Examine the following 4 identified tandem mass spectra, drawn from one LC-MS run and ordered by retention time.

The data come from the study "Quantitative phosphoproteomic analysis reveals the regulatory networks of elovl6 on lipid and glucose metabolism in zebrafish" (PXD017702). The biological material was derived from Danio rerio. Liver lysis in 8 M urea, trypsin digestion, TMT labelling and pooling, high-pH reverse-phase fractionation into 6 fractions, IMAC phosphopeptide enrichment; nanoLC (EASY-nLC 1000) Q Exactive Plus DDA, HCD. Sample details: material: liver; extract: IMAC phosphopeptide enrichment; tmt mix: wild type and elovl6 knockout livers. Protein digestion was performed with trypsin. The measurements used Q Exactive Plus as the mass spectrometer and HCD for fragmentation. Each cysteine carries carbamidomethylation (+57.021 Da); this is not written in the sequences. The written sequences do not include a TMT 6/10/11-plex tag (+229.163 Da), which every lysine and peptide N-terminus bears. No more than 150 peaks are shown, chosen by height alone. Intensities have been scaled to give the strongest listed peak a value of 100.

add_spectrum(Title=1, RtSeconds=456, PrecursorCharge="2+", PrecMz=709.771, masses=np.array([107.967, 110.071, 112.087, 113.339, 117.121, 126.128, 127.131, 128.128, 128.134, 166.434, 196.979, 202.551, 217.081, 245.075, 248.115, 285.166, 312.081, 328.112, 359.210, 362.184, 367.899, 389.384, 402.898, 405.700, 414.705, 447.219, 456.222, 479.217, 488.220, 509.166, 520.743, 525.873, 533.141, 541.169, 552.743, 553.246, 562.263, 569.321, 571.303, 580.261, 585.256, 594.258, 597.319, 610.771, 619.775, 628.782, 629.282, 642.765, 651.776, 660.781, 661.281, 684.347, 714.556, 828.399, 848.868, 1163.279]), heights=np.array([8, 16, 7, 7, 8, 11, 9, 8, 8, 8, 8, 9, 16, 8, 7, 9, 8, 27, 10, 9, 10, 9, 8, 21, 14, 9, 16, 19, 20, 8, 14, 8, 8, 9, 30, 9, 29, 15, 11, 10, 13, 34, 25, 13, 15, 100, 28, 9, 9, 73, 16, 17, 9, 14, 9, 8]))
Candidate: ETHSGSM(ox)ET(ph)D (confident)
Calculated monoisotopic mass: 1417.5271 Da; Order not fixed by the main ion series: T2-H3, G5-S6, T9-D10
Marked peaks: 359.21 = b1+, 597.32 = b3+, 684.35 = b4+, 828.40 = b6+, 414.71 = b6++, 488.22 = b7++, 552.74 = b8++, 217.08 = y2-H3PO4+, 362.18 = b5-H2O++, 405.70 = b6-H2O++, 479.22 = b7-H2O++, 594.26 = b9-H3PO4++, 569.32 = a3+, 660.78 = precursor-H3PO4++, 110.07 = imm. H, 126.13 = tag reporter, 127.13 = tag reporter, 128.13 = tag reporter, 128.13 = tag reporter, 553.25 = b8++ 13C, 661.28 = precursor-H3PO4++ 13C

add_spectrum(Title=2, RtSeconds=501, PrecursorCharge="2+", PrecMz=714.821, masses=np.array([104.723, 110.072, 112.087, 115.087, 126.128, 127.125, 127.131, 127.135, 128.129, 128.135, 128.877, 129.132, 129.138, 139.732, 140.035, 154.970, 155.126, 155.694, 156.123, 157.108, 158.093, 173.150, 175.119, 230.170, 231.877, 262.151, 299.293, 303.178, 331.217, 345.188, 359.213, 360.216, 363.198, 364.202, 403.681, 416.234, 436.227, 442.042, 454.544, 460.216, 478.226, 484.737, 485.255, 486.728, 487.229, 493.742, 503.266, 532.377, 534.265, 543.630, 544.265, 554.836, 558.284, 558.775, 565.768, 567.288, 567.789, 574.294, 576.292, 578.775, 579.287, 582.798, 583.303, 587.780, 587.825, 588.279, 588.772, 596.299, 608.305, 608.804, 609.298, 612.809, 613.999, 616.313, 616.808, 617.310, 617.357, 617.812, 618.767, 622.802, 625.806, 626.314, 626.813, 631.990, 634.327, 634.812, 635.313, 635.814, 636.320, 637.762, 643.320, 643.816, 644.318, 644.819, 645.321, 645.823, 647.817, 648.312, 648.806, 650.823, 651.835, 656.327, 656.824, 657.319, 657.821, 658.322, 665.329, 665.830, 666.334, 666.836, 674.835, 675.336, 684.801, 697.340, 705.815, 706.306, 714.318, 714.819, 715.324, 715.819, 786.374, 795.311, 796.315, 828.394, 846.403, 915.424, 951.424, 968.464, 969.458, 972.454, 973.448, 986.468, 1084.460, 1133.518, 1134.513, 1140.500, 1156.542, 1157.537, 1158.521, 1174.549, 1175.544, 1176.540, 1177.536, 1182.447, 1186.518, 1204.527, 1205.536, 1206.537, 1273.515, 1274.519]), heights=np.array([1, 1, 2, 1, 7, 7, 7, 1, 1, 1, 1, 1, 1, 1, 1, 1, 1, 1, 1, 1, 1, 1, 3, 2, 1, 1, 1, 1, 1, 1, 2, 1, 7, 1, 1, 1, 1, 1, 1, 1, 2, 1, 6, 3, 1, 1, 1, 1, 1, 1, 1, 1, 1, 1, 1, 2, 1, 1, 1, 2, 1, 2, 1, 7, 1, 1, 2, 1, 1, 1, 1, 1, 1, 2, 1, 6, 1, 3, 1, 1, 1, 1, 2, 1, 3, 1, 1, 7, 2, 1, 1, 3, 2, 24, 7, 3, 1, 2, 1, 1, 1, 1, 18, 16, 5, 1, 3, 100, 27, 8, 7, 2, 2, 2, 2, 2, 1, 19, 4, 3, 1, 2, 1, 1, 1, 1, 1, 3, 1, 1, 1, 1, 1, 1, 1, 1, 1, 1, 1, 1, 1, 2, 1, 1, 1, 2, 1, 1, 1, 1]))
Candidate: DAPRS(ph)DDTSR (fairly confident)
Calculated monoisotopic mass: 1427.6245 Da; Order not fixed by the main ion series: P3-D6
Marked peaks: 175.12 = y1+, 262.15 = y2+, 363.20 = y3+, 478.23 = y4+, 1084.46 = y9+, 416.23 = b2+, 951.42 = b6+, 157.11 = y1-H2O+, 158.09 = y1-NH3+, 345.19 = y3-H2O+, 460.22 = y4-H2O+, 915.42 = y8-H3PO4+, 986.47 = y9-H3PO4+, 493.74 = y9-H3PO4++, 968.46 = b7-H3PO4+, 484.74 = b7-H3PO4++, 1156.54 = b9-H3PO4+, 578.78 = b9-H3PO4++, 618.77 = b9-H2O++, 665.83 = precursor-H3PO4++, 705.82 = precursor-H2O++, 706.31 = precursor-NH3++, 714.82 = precursor++, 112.09 = imm. R-NH3, 230.17 = intact tag, 126.13 = tag reporter, 127.13 = tag reporter, 127.13 = tag reporter, 127.14 = tag reporter, 128.13 = tag reporter, 128.14 = tag reporter, 129.13 = tag reporter, 129.14 = tag reporter, 364.20 = y3+ 13C, 666.33 = precursor-H3PO4++ 13C, 666.84 = precursor-H3PO4++ 13C2, 715.32 = precursor++ 13C, 715.82 = precursor++ 13C2, 1157.54 = b9-H3PO4+ 13C

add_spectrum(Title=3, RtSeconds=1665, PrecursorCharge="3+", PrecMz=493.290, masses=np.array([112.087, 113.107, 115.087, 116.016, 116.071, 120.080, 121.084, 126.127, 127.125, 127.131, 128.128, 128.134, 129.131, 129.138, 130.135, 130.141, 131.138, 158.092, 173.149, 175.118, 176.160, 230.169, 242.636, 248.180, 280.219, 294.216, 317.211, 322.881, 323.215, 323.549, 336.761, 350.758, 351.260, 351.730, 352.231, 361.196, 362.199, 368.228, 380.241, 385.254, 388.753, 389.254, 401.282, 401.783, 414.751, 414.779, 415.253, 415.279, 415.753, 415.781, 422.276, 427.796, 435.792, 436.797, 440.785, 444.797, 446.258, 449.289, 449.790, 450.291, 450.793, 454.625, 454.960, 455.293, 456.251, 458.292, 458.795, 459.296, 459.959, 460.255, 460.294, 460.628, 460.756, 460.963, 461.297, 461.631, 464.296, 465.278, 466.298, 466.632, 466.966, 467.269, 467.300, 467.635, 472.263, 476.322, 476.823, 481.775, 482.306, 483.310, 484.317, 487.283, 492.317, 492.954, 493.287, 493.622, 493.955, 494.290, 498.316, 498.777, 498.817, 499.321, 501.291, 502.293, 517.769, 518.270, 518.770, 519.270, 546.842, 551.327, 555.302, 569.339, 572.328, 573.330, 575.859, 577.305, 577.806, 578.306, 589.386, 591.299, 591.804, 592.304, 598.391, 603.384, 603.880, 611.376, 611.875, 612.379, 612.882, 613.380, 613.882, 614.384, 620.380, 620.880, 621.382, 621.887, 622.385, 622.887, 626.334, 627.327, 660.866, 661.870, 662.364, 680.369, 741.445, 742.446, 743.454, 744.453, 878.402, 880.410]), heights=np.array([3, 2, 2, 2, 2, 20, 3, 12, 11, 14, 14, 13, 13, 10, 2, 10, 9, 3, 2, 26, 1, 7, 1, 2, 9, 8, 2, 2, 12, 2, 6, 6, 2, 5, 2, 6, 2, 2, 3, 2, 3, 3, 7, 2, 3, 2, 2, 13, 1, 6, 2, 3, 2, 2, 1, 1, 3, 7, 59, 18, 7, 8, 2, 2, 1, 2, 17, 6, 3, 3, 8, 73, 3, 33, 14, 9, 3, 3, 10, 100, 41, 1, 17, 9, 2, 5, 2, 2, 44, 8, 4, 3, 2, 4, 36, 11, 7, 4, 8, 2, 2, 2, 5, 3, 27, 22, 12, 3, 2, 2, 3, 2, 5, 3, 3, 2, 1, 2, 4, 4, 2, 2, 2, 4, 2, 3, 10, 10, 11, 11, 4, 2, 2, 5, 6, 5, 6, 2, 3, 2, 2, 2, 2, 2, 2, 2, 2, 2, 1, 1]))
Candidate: KLES(ph)PPLR (confident)
Calculated monoisotopic mass: 1476.8471 Da; Order not fixed by the main ion series: P6-L7
Marked peaks: 175.12 = y1+, 385.25 = y3+, 482.31 = y4+, 294.22 = b1++, 350.76 = b2++, 415.28 = b3++, 498.78 = b4++, 158.09 = y1-NH3+, 368.23 = y3-NH3+, 464.30 = y4-H2O+, 465.28 = y4-NH3+, 551.33 = y5-H3PO4+, 680.37 = y6-H3PO4+, 449.79 = b4-H3PO4++, 498.32 = b5-H3PO4++, 546.84 = b6-H3PO4++, 603.38 = b7-H3PO4++, 460.63 = precursor-H3PO4+++, 487.28 = precursor-H2O+++, 493.29 = precursor+++, 112.09 = imm. R-NH3, 230.17 = intact tag, 126.13 = tag reporter, 127.13 = tag reporter, 127.13 = tag reporter, 128.13 = tag reporter, 128.13 = tag reporter, 129.13 = tag reporter, 129.14 = tag reporter, 130.14 = tag reporter, 130.14 = tag reporter, 131.14 = tag reporter, 351.26 = b2++ 13C, 415.78 = b3++ 13C, 450.29 = b4-H3PO4++ 13C, 450.79 = b4-H3PO4++ 13C2, 460.96 = precursor-H3PO4+++ 13C, 461.30 = precursor-H3PO4+++ 13C2, 461.63 = precursor-H3PO4+++ 13C3, 483.31 = y4+ 13C, 484.32 = y4+ 13C2, 493.62 = precursor+++ 13C, 493.96 = precursor+++ 13C2, 494.29 = precursor+++ 13C3, 498.82 = b5-H3PO4++ 13C, 499.32 = b5-H3PO4++ 13C2, 603.88 = b7-H3PO4++ 13C

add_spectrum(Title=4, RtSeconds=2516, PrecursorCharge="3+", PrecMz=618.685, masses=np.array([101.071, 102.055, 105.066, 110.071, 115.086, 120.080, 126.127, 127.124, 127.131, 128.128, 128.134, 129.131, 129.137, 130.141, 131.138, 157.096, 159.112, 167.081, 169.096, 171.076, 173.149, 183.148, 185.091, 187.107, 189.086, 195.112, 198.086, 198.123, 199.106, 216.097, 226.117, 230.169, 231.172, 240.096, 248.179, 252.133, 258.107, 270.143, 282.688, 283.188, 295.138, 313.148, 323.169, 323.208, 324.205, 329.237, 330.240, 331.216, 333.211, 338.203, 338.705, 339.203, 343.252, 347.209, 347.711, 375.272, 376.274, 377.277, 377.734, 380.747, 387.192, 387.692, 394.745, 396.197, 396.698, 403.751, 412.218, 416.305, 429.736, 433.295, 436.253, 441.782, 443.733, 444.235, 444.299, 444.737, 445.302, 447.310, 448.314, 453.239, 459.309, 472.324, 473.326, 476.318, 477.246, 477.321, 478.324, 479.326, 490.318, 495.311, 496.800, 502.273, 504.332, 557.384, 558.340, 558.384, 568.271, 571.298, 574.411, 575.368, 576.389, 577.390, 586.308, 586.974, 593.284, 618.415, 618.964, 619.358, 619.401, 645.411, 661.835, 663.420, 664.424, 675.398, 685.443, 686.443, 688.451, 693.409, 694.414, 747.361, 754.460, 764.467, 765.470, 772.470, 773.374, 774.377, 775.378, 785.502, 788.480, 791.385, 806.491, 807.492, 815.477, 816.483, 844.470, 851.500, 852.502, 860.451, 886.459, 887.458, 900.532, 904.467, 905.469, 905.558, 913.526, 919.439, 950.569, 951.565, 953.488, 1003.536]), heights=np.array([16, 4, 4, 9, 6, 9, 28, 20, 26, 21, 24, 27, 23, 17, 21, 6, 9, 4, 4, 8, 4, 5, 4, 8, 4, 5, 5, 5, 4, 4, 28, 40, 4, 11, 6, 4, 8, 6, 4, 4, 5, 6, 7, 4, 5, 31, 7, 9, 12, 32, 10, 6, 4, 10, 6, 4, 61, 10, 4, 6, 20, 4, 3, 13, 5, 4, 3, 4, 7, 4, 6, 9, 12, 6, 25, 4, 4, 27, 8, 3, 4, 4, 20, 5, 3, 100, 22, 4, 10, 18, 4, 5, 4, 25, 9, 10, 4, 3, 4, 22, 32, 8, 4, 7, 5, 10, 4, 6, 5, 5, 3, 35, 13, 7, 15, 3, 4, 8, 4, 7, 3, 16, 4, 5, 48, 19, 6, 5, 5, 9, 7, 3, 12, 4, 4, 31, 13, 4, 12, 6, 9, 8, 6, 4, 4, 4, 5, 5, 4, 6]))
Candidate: VPS(ph)PTLVSTSVTK (confident)
Calculated monoisotopic mass: 1853.0317 Da; Order not fixed by the main ion series: P2-S3, P4-T5
Marked peaks: 376.27 = y1+, 477.32 = y2+, 576.39 = y3+, 663.42 = y4+, 764.47 = y5+, 851.50 = y6+, 950.57 = y7+, 329.24 = b1+, 593.28 = b3+, 791.39 = b5+, 904.47 = b6+, 1003.54 = b7+, 459.31 = y2-H2O+, 645.41 = y4-H2O+, 323.21 = y4-H2O++, 495.31 = b3-H3PO4+, 693.41 = b5-H3PO4+, 773.37 = b5-H2O+, 806.49 = b6-H3PO4+, 886.46 = b6-H2O+, 905.56 = b7-H3PO4+, 230.17 = intact tag, 126.13 = tag reporter, 127.12 = tag reporter, 127.13 = tag reporter, 128.13 = tag reporter, 128.13 = tag reporter, 129.13 = tag reporter, 129.14 = tag reporter, 130.14 = tag reporter, 131.14 = tag reporter, 231.17 = intact tag 13C, 330.24 = b1+ 13C, 377.28 = y1+ 13C, 478.32 = y2+ 13C, 479.33 = y2+ 13C2, 577.39 = y3+ 13C, 664.42 = y4+ 13C, 694.41 = b5-H3PO4+ 13C, 765.47 = y5+ 13C, 774.38 = b5-H2O+ 13C, 775.38 = b5-H2O+ 13C2, 807.49 = b6-H3PO4+ 13C, 852.50 = y6+ 13C, 887.46 = b6-H2O+ 13C, 905.47 = b6+ 13C, 951.57 = y7+ 13C